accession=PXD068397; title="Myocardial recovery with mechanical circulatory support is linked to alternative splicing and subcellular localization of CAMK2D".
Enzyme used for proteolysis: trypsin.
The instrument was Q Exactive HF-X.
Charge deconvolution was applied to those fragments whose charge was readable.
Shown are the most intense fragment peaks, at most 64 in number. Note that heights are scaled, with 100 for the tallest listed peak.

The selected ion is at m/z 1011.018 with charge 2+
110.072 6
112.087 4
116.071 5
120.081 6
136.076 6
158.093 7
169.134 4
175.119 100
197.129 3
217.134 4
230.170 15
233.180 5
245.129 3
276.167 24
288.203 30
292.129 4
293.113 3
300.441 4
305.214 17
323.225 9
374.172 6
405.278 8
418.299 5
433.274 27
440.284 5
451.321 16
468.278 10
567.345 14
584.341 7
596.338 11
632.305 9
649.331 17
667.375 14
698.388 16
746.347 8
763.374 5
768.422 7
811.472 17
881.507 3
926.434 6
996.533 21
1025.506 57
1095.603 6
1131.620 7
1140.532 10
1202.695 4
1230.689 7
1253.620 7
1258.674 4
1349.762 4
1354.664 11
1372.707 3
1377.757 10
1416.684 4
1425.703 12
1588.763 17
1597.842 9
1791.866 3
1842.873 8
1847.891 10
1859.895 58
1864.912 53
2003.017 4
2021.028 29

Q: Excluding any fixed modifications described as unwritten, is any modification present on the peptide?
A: Yes, this peptide carries a TMTpro tag on the N-terminus.

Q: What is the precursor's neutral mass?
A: 2020.021 Da [(m/z − 1.00728) × 2].

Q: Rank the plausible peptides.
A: (+304.21)-QYATLDVYNPFETR
Certainty: high, 99%

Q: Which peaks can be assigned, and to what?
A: y1+ 175.119 | y2+ 276.167 | y5+ 649.331 | y6+ 763.374 | y7+ 926.434 | y8+ 1025.506 | y9+ 1140.532 | y10+ 1253.620 | y11+ 1354.664 | y12+ 1425.703 | y13+ 1588.763 | b1+ 433.274 | b2+ 596.338 | b3+ 667.375 | b4+ 768.422 | b5+ 881.507 | b6+ 996.533 | b7+ 1095.603 | b8+ 1258.674 | b9+ 1372.707 | y1-NH3+ 158.093 | y5-NH3+ 632.305 | y6-NH3+ 746.347 | a1+ 405.278 | p+ 2021.028 | int(PF-CO) 217.134 | int(PF) 245.129 | int(PFE) 374.172 | Imm-R-NH3 112.087 | Imm-F 120.081 | Imm-Y 136.076 | cleaved tag 305.214

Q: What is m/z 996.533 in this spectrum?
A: The signal at m/z 996.533 corresponds to b6+, namely the first 6 residues (QYATLD), charge 1+.